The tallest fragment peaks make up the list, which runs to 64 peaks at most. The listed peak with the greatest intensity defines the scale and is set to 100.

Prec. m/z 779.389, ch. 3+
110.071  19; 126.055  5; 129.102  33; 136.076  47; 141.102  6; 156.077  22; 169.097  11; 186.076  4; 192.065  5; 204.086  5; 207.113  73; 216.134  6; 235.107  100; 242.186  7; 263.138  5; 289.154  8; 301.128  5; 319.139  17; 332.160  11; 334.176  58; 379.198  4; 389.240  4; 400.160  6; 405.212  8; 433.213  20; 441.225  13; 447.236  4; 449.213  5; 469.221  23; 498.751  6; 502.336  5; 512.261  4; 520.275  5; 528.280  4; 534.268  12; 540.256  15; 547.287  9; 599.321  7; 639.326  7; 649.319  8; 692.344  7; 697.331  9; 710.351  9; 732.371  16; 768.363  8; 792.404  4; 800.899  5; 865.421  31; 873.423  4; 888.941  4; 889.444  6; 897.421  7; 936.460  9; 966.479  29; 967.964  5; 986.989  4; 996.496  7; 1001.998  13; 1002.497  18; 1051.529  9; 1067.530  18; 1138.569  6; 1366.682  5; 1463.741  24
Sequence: AYVAPAYHPPAYVAPAYSKYH
Posterior probability: 99%
Chemical formula: C114H154N26O28 | Matched intensity: 78% | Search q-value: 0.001 | Species: Diaphorina citri | Order not fixed by the main ion series: A1-Y2, P5-Y7, Y12-V13
Peak assignments:
| m/z | ion |
|---|---|
| 235.11 | b2 |
| 207.11 | a2 |
| 334.18 | b3 |
| 136.08 | imm. Y |
| 865.42 | y7 |
| 966.48 | y17²⁺ |
| 1463.74 | y13 |
| 469.22 | internal PAYH |
| 156.08 | y1 |
| 433.21 | y7²⁺ |
| 110.07 | imm. H |
| 1067.53 | b10 |
| 1002.50 | y18²⁺ iso1 |
| 319.14 | y2 |
| 732.37 | y13²⁺ |
| 1002.00 | y18²⁺ |
| 534.27 | y4 |
| 169.10 | internal AP |
| 332.16 | internal PAY |
| 697.33 | y5 |
| 936.46 | y8 |
| 1051.53 | y19²⁺ |
| 710.35 | internal PAYSKY |
| 547.29 | internal PAYSK |
| 405.21 | b4 |
| 768.36 | y6 |
| 599.32 | internal PPAYVA |
| 1138.57 | b11 |
| 141.10 | internal AP-CO |
| 216.13 | internal SK |
| 301.13 | y2-H2O |
| 800.90 | y14²⁺ |
| 263.14 | internal YV |
| 1366.68 | y12 |
| 447.24 | y3 |
| 379.20 | internal YSK |
| 528.28 | internal PPAYV |
| 873.42 | b8 |

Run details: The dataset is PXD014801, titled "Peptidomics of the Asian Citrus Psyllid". The analysed material came from Diaphorina citri. The peptides under study were measured in the absence of a protease digestion step. Instrument used: Orbitrap Fusion Lumos.